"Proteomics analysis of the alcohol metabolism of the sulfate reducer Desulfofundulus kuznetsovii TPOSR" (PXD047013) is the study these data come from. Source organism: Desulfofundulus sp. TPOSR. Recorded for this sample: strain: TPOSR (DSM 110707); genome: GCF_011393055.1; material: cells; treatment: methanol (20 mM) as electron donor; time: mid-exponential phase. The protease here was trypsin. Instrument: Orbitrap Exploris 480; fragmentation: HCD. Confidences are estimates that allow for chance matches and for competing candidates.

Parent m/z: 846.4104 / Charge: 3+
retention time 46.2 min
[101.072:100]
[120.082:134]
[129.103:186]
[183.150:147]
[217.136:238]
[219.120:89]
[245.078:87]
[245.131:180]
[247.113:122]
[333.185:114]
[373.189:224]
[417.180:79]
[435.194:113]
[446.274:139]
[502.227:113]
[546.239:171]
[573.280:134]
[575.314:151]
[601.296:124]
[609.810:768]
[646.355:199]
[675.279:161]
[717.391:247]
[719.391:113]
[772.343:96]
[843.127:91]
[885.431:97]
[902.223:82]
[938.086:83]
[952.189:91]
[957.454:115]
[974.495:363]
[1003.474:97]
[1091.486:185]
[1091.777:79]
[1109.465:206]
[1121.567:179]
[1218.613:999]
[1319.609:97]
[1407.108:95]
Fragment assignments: {"y3 +GTR": 333.185, "y4 +I": 446.274, "y5 +E": 575.314, "y6 +A": 646.355, "y7 +A": 717.391, "y9 +QE": 974.495, "y10 +F": 1121.567, "y11 +P": 1218.613, "y11++": 609.810, "y17++": 1003.474, "b2 +M[+15.9949]V": 247.113, "b4 +ST": 435.194, "b9": 1109.465, "b11 +PI": 1319.609, "y9-NH3": 957.454, "y11-NH3++": 601.296, "b4-H2O": 417.180, "a2": 219.120, "int(PF-CO)": 217.136, "int(DE)": 245.078, "int(PF)": 245.131, "int(PFQ)": 373.189, "int(PWFD)": 546.239, "int(PWFDE)": 675.279, "imm. Q": 101.072, "imm. F": 120.082}
Likeliest peptide: M[+15.9949]VSTPWFDEPIPFQEAAEIGTR - secure, 99%
Modified residues: oxidation on M1; Chemical formula: C115H169N27O36S; Monoisotopic mass: 2536.1944 Da; Precursor mass error: +5.9 ppm; Explained intensity: 78%; Backbone bonds with an ion: 12 of 21; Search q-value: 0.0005; Protein match: Stage IV sporulation protein A (SAMN02745219_02031, A0A1M6HIP2); Protein positions: 117-138